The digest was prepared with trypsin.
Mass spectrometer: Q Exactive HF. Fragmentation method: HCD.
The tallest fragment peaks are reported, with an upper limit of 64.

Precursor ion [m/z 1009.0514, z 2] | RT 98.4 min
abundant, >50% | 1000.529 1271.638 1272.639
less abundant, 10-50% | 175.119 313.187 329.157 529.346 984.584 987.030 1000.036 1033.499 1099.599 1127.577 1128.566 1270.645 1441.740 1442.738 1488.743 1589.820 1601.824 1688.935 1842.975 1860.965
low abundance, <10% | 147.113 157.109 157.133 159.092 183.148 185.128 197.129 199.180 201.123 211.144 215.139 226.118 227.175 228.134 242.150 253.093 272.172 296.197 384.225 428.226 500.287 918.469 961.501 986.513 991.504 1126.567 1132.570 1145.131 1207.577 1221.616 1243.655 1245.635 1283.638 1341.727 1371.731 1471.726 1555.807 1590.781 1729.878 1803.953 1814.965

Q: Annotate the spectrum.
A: 175.119 -> y1+ +R; 529.346 -> y4+ +IQL; 984.584 -> y8+; 1099.599 -> y9+ +D; 1341.727 -> y11+ +LE; 1688.935 -> y14+ +VTF; 1803.953 -> y15+ +D; 1860.965 -> y16+ +G; 329.157 -> b3+ +RGD; 428.226 -> b4+ +V; 918.469 -> b8+; 1033.499 -> b9+ +D; 1132.570 -> b10+ +V; 1245.635 -> b11+ +L; 1488.743 -> b13+ +NE; 1601.824 -> b14+ +I; 1729.878 -> b15+ +Q; 1842.975 -> b16+ +L; 157.109 -> y1-H2O+; 1471.726 -> b13-NH3+; 1814.965 -> a16+; 1000.036 -> precursor-H2O++; 1000.529 -> precursor-NH3++; 201.123 -> internal VT; 228.134 -> internal LN; 242.150 -> internal IQ

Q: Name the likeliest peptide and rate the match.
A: RGDVTFLEDVLNEIQLR
P(correct): 0.90
Next best: none

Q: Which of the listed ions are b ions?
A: b3, b4, b8, b9, b10, b11, b13, b14, b15 and b16.

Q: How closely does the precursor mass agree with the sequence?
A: The calculated m/z comes out at 1009.0393, for an error of +12.0 ppm.